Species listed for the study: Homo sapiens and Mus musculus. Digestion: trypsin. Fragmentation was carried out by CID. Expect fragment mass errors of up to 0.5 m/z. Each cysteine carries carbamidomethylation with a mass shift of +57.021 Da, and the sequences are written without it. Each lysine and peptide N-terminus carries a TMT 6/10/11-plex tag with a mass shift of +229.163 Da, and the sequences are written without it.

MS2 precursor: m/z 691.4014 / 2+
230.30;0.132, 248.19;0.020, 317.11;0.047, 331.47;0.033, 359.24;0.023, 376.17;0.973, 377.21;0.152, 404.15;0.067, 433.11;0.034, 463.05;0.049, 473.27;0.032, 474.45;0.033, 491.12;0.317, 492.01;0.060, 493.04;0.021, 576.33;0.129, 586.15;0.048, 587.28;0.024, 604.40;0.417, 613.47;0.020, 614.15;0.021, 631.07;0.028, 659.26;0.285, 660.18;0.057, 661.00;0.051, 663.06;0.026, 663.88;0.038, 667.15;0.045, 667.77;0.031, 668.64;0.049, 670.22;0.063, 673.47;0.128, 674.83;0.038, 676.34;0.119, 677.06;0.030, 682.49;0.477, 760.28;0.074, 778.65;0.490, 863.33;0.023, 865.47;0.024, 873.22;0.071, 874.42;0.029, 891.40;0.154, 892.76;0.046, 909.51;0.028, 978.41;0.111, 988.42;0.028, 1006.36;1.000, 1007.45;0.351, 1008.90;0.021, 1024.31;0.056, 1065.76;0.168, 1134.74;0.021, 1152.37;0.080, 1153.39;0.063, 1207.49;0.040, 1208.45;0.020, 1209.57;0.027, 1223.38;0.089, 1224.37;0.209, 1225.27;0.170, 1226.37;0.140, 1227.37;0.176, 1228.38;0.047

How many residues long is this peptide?
Peptide length = 9 residues.

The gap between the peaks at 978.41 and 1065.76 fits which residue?
Delta = 87.35; match: serine (S) (residue mass 87.03).

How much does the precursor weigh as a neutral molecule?
It is 1380.788 Da, since (m/z − 1.00728) × 2 gives that value.

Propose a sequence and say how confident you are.
SSSISSIDK
Certainty: very likely, 85%
Alternative assignments: SSSVTSIDK - long shot, 15%

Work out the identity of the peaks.
ion	m/z
y5	778.65
y7	978.41
y8	1065.76
b1	317.11
b2	404.15
b8	1006.36
y1-NH3	359.24
b8-H2O	988.42
a3	463.05
a4	576.33
y1 or a2	376.17
y2 or b3	491.12
y3 or b4	604.40
b5-H2O or y4-H2O	673.47
y6 or b7	891.40
p-H2O²⁺	682.49
b8 isotope	1007.45

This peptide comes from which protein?
Syntaxin-binding protein 5-like (STXBP5L, Q9Y2K9, Homo sapiens), residues 818 to 826 (shared; other genes: 1).

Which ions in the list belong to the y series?
y5, y7 and y8.

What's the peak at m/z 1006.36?
The ion at m/z 1006.36 is b8, corresponding to the first 8 residues (SSSISSID), charge 1+.